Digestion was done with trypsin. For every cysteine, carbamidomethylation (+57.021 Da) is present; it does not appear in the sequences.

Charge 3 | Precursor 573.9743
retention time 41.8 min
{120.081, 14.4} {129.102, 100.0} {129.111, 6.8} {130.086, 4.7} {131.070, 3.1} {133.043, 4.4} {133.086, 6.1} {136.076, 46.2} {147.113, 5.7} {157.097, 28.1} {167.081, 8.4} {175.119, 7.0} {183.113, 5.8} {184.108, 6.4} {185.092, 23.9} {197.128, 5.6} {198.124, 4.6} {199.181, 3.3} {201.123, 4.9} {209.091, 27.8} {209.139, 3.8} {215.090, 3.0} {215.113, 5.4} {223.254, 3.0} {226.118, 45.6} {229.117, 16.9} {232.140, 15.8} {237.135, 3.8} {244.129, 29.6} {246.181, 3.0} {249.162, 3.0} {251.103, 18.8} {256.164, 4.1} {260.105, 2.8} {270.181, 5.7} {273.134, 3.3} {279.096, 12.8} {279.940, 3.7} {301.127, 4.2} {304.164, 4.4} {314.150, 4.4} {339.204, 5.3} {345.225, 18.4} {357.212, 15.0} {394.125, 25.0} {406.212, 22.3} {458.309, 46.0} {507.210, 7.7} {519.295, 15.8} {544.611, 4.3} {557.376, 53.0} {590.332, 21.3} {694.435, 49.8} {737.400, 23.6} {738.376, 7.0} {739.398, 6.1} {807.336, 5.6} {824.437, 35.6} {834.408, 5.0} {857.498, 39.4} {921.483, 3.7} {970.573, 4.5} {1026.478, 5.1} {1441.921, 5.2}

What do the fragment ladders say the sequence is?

The precursor, m/z 573.9743 with charge state 3+, has neutral mass 1718.901 Da.

y series (read from the C-terminus; start 19.018, water plus a proton):
y1 175.119: +156.101 = R
y2 232.140: +57.021 = G
y3 345.225: +113.085 = L/I
y4 458.309: +113.084 = L/I
y5 557.376: +99.067 = V
y6 694.435: +137.059 = H
y7 857.498: +163.063 = Y
y8 970.573: +113.075 = L/I
From the last y ion up to MH+: 749.34 = residues left unassigned

b ions read from the N-terminal end; the starting point is a proton (1.007):
b2 244.129: +243.122 = a gap that fits D + K, or R + S (order open)
b3 357.212: +113.083 = L/I
b? 1026.478: +669.266 = residues left unassigned

Joining the ladders at b 357.212 and y 970.573: 393.13 = residues left unassigned

Putting the steps together: [243.122 Da]L[393.13 Da]LYHVLLGR. This is not a full sequence. I and L are not distinguished.

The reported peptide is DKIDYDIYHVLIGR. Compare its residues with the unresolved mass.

243.122 = DK (calculated 243.122)
393.13 = DYD (calculated 393.117)
The whole peptide comes to 1718.899 Da, against 1718.901 measured.

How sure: 99%
Marked peaks: imm. R (129.111), imm. Y (136.076), y1 (175.119), internal ID-CO (201.123), internal HV-CO (209.139), y2-NH3 (215.113), b2-H2O (226.118), internal ID (229.117), y2 (232.140), internal HV (237.135), b2 (244.129), internal DY-CO (251.103), internal YH-CO (273.134), internal DY (279.096), internal YH (301.127), b3-H2O (339.204), y3 (345.225), b3 (357.212), internal DYD (394.125), y4 (458.309), internal IDYD (507.210), y5 (557.376), y6 (694.435), y7 (857.498), y8 (970.573), b8 (1026.478)